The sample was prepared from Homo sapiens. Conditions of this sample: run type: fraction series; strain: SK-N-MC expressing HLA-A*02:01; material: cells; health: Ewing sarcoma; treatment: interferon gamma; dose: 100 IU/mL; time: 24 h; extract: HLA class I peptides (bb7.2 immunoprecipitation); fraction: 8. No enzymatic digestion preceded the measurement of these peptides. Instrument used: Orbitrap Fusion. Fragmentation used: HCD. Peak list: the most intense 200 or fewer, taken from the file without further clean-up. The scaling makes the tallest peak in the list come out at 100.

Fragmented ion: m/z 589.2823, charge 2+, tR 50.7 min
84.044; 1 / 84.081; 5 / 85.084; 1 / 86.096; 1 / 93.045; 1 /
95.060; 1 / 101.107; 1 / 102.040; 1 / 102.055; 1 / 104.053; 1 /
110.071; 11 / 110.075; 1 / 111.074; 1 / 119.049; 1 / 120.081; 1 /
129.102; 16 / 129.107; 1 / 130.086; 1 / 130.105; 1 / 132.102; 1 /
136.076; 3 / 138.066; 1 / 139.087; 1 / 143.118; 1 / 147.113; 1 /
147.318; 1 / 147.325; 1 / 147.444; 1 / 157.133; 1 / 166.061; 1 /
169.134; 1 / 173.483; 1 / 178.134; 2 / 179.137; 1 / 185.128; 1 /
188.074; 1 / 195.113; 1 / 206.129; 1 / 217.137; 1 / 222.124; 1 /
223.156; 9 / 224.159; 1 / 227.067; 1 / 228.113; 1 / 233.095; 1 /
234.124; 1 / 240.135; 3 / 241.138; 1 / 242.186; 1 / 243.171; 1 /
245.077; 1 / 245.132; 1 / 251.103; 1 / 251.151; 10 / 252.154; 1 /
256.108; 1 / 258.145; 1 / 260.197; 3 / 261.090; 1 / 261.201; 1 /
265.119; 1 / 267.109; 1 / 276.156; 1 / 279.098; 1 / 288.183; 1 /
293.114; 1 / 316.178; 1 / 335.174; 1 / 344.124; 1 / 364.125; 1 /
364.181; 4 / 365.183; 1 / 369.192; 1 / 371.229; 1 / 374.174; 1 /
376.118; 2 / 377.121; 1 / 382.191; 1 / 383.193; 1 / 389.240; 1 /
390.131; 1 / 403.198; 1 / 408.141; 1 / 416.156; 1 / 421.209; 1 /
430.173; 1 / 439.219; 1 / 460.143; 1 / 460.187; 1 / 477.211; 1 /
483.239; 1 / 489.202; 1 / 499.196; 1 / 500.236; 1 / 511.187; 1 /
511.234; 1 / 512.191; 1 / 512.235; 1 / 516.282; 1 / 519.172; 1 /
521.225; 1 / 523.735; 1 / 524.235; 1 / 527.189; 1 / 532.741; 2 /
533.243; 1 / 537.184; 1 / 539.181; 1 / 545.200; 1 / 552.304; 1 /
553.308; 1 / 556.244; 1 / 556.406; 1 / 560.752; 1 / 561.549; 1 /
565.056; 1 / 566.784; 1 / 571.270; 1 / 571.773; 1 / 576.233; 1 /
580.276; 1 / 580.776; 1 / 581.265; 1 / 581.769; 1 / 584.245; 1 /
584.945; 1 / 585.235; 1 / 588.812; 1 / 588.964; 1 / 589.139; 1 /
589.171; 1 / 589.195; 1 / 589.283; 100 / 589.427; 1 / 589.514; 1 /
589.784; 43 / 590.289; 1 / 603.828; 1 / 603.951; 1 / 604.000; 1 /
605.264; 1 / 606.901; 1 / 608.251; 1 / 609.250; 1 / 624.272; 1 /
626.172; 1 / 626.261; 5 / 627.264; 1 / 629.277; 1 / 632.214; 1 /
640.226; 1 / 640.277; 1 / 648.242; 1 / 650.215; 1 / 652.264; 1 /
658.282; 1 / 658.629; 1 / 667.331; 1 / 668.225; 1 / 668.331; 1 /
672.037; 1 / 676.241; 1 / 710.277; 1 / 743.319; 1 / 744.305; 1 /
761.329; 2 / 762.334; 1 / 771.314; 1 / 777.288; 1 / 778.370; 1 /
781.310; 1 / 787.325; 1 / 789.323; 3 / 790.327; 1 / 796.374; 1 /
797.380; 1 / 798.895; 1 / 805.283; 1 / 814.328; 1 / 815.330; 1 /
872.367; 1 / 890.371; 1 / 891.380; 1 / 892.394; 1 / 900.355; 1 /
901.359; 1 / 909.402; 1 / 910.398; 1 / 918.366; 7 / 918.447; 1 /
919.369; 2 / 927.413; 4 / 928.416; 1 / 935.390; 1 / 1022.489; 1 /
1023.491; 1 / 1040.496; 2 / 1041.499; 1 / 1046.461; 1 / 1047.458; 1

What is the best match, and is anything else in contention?
HLMEDYEKL, probability 99%

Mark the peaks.
84.044 E-H2O immonium | 84.081 K-NH3 immonium | 85.084 K-NH3 immonium isotope | 86.096 L/I immonium | 101.107 K immonium | 102.055 E immonium | 104.053 M immonium | 110.071 H immonium | 111.074 H immonium isotope | 132.102 y1 | 136.076 Y immonium | 217.137 internal LM-CO | 223.156 a2 | 224.159 a2 isotope | 227.067 internal ED-H2O | 233.095 internal ME-CO | 240.135 internal EK-H2O | 241.138 internal EK-H2O isotope | 242.186 y2-H2O | 243.171 y2-NH3 | 245.077 internal ED | 245.132 internal LM | 251.103 internal DY-CO | 251.151 b2 | 252.154 b2 isotope | 258.145 internal EK | 260.197 y2 | 261.090 internal ME | 261.201 y2 isotope | 265.119 internal YE-CO | 279.098 internal DY | 293.114 internal YE | 364.181 b3-H2O | 365.183 b3-H2O isotope | 371.229 y3-H2O | 374.174 internal LME | 376.118 internal MED | 377.121 internal MED isotope | 382.191 b3 | 383.193 b3 isotope | 389.240 y3 | 390.131 internal EDY-H2O | 403.198 internal YEK-H2O | 408.141 internal EDY | 421.209 internal YEK | 483.239 a4 | 489.202 internal LMED | 511.234 b4 | 512.235 b4 isotope | 523.735 b8 2+ | 524.235 b8 2+ isotope | 537.184 internal EDYE | 539.181 internal MEDY | 552.304 y4 | 553.308 y4 isotope | 580.276 precursor-H2O 2+ | 580.776 precursor-H2O 2+ isotope | 589.283 precursor 2+ | 589.784 precursor 2+ isotope | 590.289 precursor 2+ 2nd isotope | 608.251 b5-H2O | 609.250 b5-H2O isotope | 626.261 b5 | 627.264 b5 isotope | 667.331 y5 | 668.331 y5 isotope | 761.329 a6 | 762.334 a6 isotope | 771.314 b6-H2O | 789.323 b6 | 790.327 b6 isotope | 796.374 y6 | 797.380 y6 isotope | 890.371 a7 | 891.380 a7 isotope | 900.355 b7-H2O | 901.359 b7-H2O isotope | 909.402 y7-H2O | 910.398 y7-H2O isotope | 918.366 b7 | 919.369 b7 isotope | 927.413 y7 | 928.416 y7 isotope | 1022.489 y8-H2O | 1023.491 y8-H2O isotope | 1040.496 y8 | 1041.499 y8 isotope | 1046.461 b8 | 1047.458 b8 isotope

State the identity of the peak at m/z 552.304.
That peak, m/z 552.304, is y4: the last 4 residues (YEKL), charge 1+.

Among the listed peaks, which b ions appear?
b2, b3, b4, b5, b6, b7 and b8.

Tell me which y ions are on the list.
y1, y2, y3, y4, y5, y6, y7 and y8.

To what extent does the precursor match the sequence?
Computed m/z 589.2815, giving +1.3 ppm error.